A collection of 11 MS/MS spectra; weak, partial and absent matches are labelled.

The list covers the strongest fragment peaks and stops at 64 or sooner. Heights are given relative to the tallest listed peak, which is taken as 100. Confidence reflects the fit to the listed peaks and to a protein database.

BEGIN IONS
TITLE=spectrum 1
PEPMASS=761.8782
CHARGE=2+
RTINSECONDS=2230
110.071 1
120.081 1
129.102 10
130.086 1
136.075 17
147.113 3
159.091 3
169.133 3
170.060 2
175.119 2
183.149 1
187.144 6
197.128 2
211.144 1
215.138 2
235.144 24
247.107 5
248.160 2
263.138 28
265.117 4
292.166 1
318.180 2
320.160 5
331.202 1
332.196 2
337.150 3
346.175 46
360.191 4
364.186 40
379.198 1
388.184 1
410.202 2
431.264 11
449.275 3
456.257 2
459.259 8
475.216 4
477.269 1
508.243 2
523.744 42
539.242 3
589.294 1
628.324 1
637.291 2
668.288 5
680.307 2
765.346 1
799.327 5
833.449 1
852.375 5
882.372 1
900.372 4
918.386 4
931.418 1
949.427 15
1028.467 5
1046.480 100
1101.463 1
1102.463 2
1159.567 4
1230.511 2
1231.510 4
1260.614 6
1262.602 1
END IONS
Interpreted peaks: {"147.11": "y1", "248.16": "y2", "379.20": "y3", "508.24": "y4", "637.29": "y5", "765.35": "y6", "852.38": "y7", "949.43": "y8", "475.22": "y8^2", "1046.48": "y9", "523.74": "y9^2", "1159.57": "y10", "1260.61": "y11", "263.14": "b2", "364.19": "b3", "477.27": "b4", "129.10": "y1-18", "130.09": "y1-17", "931.42": "y8-18", "1028.47": "y9-18", "346.18": "b3-18", "459.26": "b4-18", "235.14": "a2", "449.28": "a4", "183.15": "internal LP-28", "187.14": "internal TL-28", "197.13": "internal TL-18", "211.14": "internal LP", "215.14": "internal TL", "247.11": "internal YT-18", "265.12": "internal YT", "410.20": "internal PPSQ", "539.24": "internal PPSQE", "668.29": "internal PPSQEE", "136.08": "imm. Y"}
ID: VYTLPPSQEEMTK (0.99)

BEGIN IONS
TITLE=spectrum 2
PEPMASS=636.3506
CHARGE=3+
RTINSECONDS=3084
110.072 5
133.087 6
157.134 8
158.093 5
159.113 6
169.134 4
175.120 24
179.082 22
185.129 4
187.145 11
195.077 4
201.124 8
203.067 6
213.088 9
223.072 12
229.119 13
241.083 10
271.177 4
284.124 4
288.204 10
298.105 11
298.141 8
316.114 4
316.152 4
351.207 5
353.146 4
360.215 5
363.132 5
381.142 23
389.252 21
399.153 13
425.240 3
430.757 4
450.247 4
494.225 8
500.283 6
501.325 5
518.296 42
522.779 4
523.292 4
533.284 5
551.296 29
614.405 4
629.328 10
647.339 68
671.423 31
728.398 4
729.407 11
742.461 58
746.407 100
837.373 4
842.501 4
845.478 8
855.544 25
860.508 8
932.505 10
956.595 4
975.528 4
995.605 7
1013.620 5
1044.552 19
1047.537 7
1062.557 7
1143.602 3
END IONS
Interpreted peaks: {"175.12": "y1", "288.20": "y2", "389.25": "y3", "518.30": "y4", "647.34": "y5", "746.41": "y6", "845.48": "y7", "932.51": "y8", "1047.54": "y9", "185.13": "b2", "450.25": "b4", "551.30": "b5", "860.51": "b8", "430.76": "b8^2", "975.53": "b9", "1062.56": "b10", "158.09": "y1-17", "271.18": "y2-17", "500.28": "y4-18", "629.33": "y5-18", "728.40": "y6-18", "533.28": "b5-18", "1044.55": "b10-18", "522.78": "b10-18^2", "157.13": "a2", "201.12": "internal LD-28", "203.07": "internal DS", "229.12": "internal LD", "298.14": "internal LDS-18", "316.15": "internal LDS", "425.24": "internal PVLD", "110.07": "imm. H"}
ID: ALQHTPVLDSVVEETLR (0.99)

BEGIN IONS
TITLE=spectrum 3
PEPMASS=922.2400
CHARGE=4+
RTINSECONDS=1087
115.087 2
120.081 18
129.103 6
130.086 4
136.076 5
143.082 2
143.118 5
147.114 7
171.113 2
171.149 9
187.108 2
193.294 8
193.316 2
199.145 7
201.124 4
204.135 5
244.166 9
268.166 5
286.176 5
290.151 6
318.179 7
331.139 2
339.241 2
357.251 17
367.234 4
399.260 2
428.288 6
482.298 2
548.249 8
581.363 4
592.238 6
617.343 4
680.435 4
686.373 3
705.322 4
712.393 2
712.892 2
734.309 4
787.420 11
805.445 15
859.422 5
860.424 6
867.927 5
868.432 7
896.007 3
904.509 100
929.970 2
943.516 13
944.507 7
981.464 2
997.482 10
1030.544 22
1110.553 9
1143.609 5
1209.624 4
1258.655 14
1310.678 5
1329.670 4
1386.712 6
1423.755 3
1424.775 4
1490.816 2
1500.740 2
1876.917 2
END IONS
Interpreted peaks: {"147.11": "y1", "204.14": "y2", "318.18": "y3", "617.34": "y5", "860.42": "y7", "997.48": "y8", "1110.55": "y9", "1209.62": "y10", "1310.68": "y11", "1423.76": "y12", "712.39": "y12^2", "805.45": "y14^2", "904.51": "y16^2", "129.10": "y1-18", "130.09": "y1-17", "187.11": "y2-17", "896.01": "y16-17^2", "1030.54": "b17-17^2", "171.15": "internal VV-28", "199.15": "internal VV", "201.12": "internal TV", "268.17": "internal VVS-18", "286.18": "internal VVS", "399.26": "internal VSVL", "120.08": "imm. F", "136.08": "imm. Y", "712.89": "y12^2 13C"}
ID: [+42.0106]-AKTKPREEQYNSTFRVVSVLTVLHQDWLNGK (0.90)

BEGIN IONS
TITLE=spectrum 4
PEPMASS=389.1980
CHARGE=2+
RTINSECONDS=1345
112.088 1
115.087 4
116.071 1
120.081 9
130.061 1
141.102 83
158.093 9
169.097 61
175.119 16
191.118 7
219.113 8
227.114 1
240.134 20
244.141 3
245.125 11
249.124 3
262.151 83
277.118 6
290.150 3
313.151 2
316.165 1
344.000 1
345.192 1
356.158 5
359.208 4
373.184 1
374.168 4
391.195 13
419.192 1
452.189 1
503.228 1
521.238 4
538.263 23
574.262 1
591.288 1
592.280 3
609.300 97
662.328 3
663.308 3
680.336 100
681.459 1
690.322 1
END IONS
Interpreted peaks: {"175.12": "y1", "262.15": "y2", "391.20": "y3", "538.26": "y4", "609.30": "y5", "680.34": "y6", "169.10": "b2", "240.13": "b3", "158.09": "y1-17", "244.14": "y2-18", "245.13": "y2-17", "373.18": "y3-18", "374.17": "y3-17", "521.24": "y4-17", "591.29": "y5-18", "662.33": "y6-18", "663.31": "y6-17", "141.10": "a2", "191.12": "internal AF-28", "219.11": "internal AF", "249.12": "internal FE-28", "277.12": "internal FE", "290.15": "internal AAF", "419.19": "internal AAFE", "112.09": "imm. R-17", "120.08": "imm. F"}
ID: PAAFESR (0.99)

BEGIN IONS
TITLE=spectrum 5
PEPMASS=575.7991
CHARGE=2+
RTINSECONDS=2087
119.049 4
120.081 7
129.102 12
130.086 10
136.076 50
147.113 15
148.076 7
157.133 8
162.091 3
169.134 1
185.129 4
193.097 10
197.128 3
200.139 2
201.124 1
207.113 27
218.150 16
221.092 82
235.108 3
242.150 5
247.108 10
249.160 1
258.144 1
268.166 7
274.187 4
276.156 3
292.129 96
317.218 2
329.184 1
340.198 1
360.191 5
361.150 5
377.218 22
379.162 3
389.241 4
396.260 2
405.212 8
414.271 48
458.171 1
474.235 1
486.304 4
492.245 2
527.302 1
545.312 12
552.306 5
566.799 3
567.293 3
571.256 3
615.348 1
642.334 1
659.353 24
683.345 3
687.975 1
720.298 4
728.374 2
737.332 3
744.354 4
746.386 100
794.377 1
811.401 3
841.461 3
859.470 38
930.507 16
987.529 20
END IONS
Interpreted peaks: {"147.11": "y1", "218.15": "y2", "317.22": "y3", "414.27": "y4", "545.31": "y5", "659.35": "y6", "746.39": "y7", "859.47": "y8", "930.51": "y9", "987.53": "y10", "221.09": "b2", "292.13": "b3", "405.21": "b4", "492.25": "b5", "737.33": "b7", "129.10": "y1-18", "130.09": "y1-17", "200.14": "y2-18", "201.12": "y2-17", "396.26": "y4-18", "642.33": "y6-17", "728.37": "y7-18", "841.46": "y8-18", "474.24": "b5-18", "720.30": "b7-17", "193.10": "a2", "377.22": "a4", "566.80": "p-18^2", "157.13": "internal AL-28", "169.13": "internal PV-28", "185.13": "internal AL", "197.13": "internal PV", "242.15": "internal GAL", "268.17": "internal PVA", "329.18": "internal GALS", "136.08": "imm. Y"}
ID: YGALSNMPVAK (0.99)

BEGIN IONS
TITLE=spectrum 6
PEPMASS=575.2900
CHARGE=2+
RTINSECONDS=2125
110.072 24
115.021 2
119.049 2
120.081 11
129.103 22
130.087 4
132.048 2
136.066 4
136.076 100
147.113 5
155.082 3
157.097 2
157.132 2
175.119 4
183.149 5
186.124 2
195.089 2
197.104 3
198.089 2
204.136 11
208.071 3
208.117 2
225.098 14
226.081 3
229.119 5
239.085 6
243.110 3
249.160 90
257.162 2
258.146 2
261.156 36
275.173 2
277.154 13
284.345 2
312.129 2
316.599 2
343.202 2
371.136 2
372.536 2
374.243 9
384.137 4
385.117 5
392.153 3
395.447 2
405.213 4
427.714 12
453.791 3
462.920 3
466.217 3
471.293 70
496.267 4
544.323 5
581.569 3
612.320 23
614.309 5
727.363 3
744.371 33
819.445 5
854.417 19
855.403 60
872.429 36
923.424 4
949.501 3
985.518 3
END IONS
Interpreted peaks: {"147.11": "y1", "204.14": "y2", "261.16": "y3", "374.24": "y4", "471.29": "y5", "277.15": "b2", "405.21": "b3", "129.10": "y1-18", "130.09": "y1-17", "186.12": "y2-18", "249.16": "a2", "243.11": "internal QN", "136.08": "imm. Y"}
ID: YIQNC[+57.0215]PLGGK (0.99)

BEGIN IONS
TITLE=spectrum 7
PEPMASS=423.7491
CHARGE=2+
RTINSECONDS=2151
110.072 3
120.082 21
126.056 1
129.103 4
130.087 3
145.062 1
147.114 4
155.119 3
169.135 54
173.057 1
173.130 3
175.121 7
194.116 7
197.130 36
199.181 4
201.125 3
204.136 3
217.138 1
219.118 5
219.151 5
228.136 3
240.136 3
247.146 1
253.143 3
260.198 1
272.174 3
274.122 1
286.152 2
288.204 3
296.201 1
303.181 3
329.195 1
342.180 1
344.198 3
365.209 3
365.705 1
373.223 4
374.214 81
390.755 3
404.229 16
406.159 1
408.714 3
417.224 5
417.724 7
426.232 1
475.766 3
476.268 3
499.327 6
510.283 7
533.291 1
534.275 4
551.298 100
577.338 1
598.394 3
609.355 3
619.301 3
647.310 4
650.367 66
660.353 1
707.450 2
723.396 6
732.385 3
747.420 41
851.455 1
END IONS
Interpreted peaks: {"175.12": "y1", "303.18": "y2", "404.23": "y3", "551.30": "y4", "650.37": "y5", "747.42": "y6", "374.21": "y6^2", "197.13": "b2", "296.20": "b3", "286.15": "y2-17", "533.29": "y4-18", "534.28": "y4-17", "365.21": "y6-18^2", "365.71": "y6-17^2", "169.14": "a2", "219.15": "internal VF-28", "247.15": "internal VF", "344.20": "internal PVF", "120.08": "imm. F"}
ID: VPVFTQR (0.99)

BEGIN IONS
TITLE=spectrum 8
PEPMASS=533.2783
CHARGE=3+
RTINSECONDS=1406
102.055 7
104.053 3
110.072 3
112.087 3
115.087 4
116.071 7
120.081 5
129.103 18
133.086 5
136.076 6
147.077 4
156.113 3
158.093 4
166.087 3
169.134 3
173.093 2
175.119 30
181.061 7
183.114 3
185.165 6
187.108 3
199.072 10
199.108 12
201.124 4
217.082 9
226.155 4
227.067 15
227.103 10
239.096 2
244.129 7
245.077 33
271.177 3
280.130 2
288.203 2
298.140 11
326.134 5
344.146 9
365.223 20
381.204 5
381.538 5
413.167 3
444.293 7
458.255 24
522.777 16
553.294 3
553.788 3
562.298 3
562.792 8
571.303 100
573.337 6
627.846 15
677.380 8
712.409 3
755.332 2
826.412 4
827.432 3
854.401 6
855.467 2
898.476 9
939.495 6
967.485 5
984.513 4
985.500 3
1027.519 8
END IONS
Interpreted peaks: {"175.12": "y1", "288.20": "y2", "444.29": "y4", "573.34": "y5", "365.22": "y6^2", "458.26": "y8^2", "522.78": "y9^2", "571.30": "y10^2", "627.85": "y11^2", "677.38": "y12^2", "245.08": "b2", "344.15": "b3", "158.09": "y1-17", "271.18": "y2-17", "712.41": "y6-17", "827.43": "y7-17", "898.48": "y8-17", "1027.52": "y9-17", "562.30": "y10-18^2", "562.79": "y10-17^2", "227.07": "b2-18", "326.13": "b3-18", "102.06": "a1", "217.08": "a2", "199.11": "internal PE-28", "227.10": "internal PE", "280.13": "internal PEA-18", "298.14": "internal PEA", "413.17": "internal PEAD", "112.09": "imm. R-17"}
ID: EDVIPEADREGVIR (0.99)

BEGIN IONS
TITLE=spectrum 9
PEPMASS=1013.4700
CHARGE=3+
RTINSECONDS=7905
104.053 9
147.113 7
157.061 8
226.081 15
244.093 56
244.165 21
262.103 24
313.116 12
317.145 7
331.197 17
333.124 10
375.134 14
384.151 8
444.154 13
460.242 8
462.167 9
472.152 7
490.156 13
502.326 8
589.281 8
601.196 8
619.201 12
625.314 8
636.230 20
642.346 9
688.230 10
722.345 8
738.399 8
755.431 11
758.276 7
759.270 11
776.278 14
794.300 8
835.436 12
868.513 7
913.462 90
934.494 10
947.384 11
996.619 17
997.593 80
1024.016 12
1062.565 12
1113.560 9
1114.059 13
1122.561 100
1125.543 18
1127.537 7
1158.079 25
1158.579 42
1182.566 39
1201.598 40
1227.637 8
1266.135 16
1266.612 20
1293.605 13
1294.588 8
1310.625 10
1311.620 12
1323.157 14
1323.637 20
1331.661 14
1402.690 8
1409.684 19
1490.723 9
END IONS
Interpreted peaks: {"147.11": "y1", "244.17": "y2", "331.20": "y3", "460.24": "y4", "589.28": "y5", "913.46": "y8", "1125.54": "y10", "1182.57": "y11", "1310.63": "y12", "1409.68": "y13", "1122.56": "y21^2", "1158.08": "y22^2", "1201.60": "y23^2", "262.10": "b3", "636.23": "b6", "794.30": "b8", "1293.61": "y12-17", "1113.56": "y21-18^2", "1114.06": "y21-17^2", "157.06": "b2-18", "244.09": "b3-18", "375.13": "b4-18", "490.16": "b5-17", "619.20": "b6-17", "333.12": "internal SMN", "462.17": "internal SMNE", "104.05": "imm. M", "1158.58": "y22^2 13C", "1311.62": "y12 13C"}
ID: SSSMNESAPTGITDHIVQGPDPNLEESPK selected as M+1 (0.90)

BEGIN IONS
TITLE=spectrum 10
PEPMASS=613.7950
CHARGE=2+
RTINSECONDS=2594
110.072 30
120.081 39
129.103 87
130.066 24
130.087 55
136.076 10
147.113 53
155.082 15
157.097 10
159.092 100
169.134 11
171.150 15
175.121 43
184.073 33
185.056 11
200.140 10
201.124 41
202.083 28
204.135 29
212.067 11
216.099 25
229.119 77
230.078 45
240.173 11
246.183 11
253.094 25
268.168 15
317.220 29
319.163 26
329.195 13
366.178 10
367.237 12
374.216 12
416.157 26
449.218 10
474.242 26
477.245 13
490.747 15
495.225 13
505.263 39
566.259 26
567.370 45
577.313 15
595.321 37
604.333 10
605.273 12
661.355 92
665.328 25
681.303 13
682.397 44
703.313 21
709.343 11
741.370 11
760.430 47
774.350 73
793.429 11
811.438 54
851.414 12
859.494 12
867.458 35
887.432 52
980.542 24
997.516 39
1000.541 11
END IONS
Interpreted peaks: {"147.11": "y1", "246.18": "y2", "317.22": "y3", "567.37": "y5", "682.40": "y6", "811.44": "y7", "997.52": "y8", "230.08": "b2", "416.16": "b3", "129.10": "y1-18", "130.09": "y1-17", "793.43": "y7-18", "490.75": "y8-17^2", "212.07": "b2-18", "202.08": "a2", "366.18": "internal DHL", "495.23": "internal EDHL", "110.07": "imm. H", "159.09": "imm. W"}
ID: NN[+0.9840]WEDHLAVK (0.60); else N[+0.9840]NWEDHLAVK (0.40)

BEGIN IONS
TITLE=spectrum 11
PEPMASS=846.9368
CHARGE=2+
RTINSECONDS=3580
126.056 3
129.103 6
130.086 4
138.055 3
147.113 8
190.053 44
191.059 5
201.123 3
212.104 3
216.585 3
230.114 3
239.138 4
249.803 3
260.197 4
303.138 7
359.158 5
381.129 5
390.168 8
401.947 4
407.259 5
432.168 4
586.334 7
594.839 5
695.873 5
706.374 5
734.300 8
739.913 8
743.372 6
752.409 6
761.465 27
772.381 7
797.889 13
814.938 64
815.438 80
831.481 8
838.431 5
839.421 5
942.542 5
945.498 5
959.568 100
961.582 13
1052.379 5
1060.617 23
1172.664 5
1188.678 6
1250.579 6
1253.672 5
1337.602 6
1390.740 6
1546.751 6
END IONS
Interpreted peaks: {"147.11": "y1", "260.20": "y2", "407.26": "y3", "761.47": "y6", "959.57": "y8", "1060.62": "y9", "1188.68": "y10", "594.84": "y10^2", "1390.74": "y12", "695.87": "y12^2", "752.41": "y13^2", "190.05": "b1", "303.14": "b2", "390.17": "b3", "734.30": "b6", "1546.75": "b13", "129.10": "y1-18", "130.09": "y1-17", "942.54": "y8-17", "586.33": "y10-17^2", "239.14": "b2-64", "814.94": "p-64^2", "838.43": "p-17^2", "201.12": "internal LS", "212.10": "internal QT-18", "230.11": "internal QT", "191.06": "b1 13C", "815.44": "p-64^2 13C"}
ID: [+42.0106]-M[+15.9949]LSDQTPTPTRFLK (0.99)

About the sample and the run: Source organism: Homo sapiens. Fragmentation by HCD.